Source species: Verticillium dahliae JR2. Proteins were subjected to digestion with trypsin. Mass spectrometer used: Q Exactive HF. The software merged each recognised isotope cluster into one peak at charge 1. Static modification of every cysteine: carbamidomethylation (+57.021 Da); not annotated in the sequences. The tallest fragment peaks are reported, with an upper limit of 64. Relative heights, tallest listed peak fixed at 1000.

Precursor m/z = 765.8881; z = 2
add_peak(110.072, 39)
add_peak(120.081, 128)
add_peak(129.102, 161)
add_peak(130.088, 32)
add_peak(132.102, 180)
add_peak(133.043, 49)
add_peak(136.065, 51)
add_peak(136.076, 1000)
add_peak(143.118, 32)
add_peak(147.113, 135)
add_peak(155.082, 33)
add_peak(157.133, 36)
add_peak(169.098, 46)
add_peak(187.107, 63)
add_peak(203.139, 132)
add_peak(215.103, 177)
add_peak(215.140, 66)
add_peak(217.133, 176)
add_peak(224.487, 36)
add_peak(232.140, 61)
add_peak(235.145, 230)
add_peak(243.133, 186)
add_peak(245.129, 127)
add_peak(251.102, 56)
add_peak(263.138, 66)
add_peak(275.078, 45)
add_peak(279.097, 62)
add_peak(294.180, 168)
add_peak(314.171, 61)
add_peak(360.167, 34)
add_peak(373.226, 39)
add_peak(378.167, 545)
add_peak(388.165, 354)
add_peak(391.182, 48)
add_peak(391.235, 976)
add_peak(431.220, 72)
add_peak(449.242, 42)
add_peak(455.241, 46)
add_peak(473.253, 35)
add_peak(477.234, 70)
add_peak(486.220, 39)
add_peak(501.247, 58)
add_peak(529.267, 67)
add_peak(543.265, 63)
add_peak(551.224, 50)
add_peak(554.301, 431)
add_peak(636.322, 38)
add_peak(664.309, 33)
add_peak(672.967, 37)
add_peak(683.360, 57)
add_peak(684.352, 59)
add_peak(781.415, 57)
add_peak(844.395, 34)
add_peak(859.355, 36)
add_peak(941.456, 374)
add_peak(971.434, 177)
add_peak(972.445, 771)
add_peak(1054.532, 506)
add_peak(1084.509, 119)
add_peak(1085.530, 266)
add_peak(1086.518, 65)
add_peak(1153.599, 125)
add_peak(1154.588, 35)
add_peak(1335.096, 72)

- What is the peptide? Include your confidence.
  VDYVICNLYPFK (prob. 99%)

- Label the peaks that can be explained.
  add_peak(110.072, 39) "none"
add_peak(120.081, 128) "imm(F)"
add_peak(129.102, 161) "y1-H2O"
add_peak(130.088, 32) "y1-NH3"
add_peak(132.102, 180) "none"
add_peak(133.043, 49) "imm(C(cam))"
add_peak(136.065, 51) "none"
add_peak(136.076, 1000) "imm(Y)"
add_peak(143.118, 32) "none"
add_peak(147.113, 135) "y1"
add_peak(155.082, 33) "none"
add_peak(157.133, 36) "none"
add_peak(169.098, 46) "none"
add_peak(187.107, 63) "a2"
add_peak(203.139, 132) "none"
add_peak(215.103, 177) "b2"
add_peak(215.140, 66) "none"
add_peak(217.133, 176) "internal PF-CO"
add_peak(224.487, 36) "none"
add_peak(232.140, 61) "none"
add_peak(235.145, 230) "internal YV-CO"
add_peak(243.133, 186) "none"
add_peak(245.129, 127) "internal PF"
add_peak(251.102, 56) "internal DY-CO"
add_peak(263.138, 66) "internal YV"
add_peak(275.078, 45) "none"
add_peak(279.097, 62) "internal DY"
add_peak(294.180, 168) "y2"
add_peak(314.171, 61) "none"
add_peak(360.167, 34) "none"
add_peak(373.226, 39) "y3-H2O"
add_peak(378.167, 545) "b3"
add_peak(388.165, 354) "internal ICN"
add_peak(391.182, 48) "none"
add_peak(391.235, 976) "y3"
add_peak(431.220, 72) "none"
add_peak(449.242, 42) "a4"
add_peak(455.241, 46) "none"
add_peak(473.253, 35) "none"
add_peak(477.234, 70) "b4"
add_peak(486.220, 39) "none"
add_peak(501.247, 58) "internal ICNL"
add_peak(529.267, 67) "none"
add_peak(543.265, 63) "none"
add_peak(551.224, 50) "none"
add_peak(554.301, 431) "y4"
add_peak(636.322, 38) "none"
add_peak(664.309, 33) "none"
add_peak(672.967, 37) "none"
add_peak(683.360, 57) "none"
add_peak(684.352, 59) "none"
add_peak(781.415, 57) "y6"
add_peak(844.395, 34) "none"
add_peak(859.355, 36) "none"
add_peak(941.456, 374) "y7"
add_peak(971.434, 177) "none"
add_peak(972.445, 771) "none"
add_peak(1054.532, 506) "y8"
add_peak(1084.509, 119) "none"
add_peak(1085.530, 266) "none"
add_peak(1086.518, 65) "none"
add_peak(1153.599, 125) "y9"
add_peak(1154.588, 35) "none"
add_peak(1335.096, 72) "none"

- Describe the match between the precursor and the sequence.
  +1.8 ppm, based on a calculated m/z of 765.8867.

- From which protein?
  MGS-like domain-containing protein (BJF96_g4752, A0A2J8CVR0), residues 96 to 107.